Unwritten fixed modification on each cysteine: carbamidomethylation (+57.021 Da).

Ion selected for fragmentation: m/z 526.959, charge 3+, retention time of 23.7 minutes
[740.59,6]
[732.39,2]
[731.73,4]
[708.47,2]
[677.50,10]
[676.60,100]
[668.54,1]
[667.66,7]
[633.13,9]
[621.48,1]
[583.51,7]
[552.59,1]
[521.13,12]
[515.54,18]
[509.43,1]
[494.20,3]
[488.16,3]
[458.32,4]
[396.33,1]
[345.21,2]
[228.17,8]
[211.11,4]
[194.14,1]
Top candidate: VQSVSQNKSYLAVR (confidence 0.99)
Modified residues: none; Molecular formula: C68H115N21O22; Bond coverage: 7 of 13; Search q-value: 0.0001; Precursor neutral mass: 1577.855 Da
Marked peaks:
211.11	b2-NH3
228.17	b2
345.21	y3
458.32	y4
494.20	y13+++
521.13	parent-H2O+++
583.51	y10++
633.13	y11++
676.60	y12++
708.47	y6
740.59	y13++

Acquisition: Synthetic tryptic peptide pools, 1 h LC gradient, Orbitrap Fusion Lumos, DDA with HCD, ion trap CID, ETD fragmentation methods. Experimental condition: run type: standard; material: synthetic tryptic peptide pool. Fragmentation: CID. Fragments were measured at unit resolution, so match them within 0.5 m/z. These are synthetic peptides, not a digest.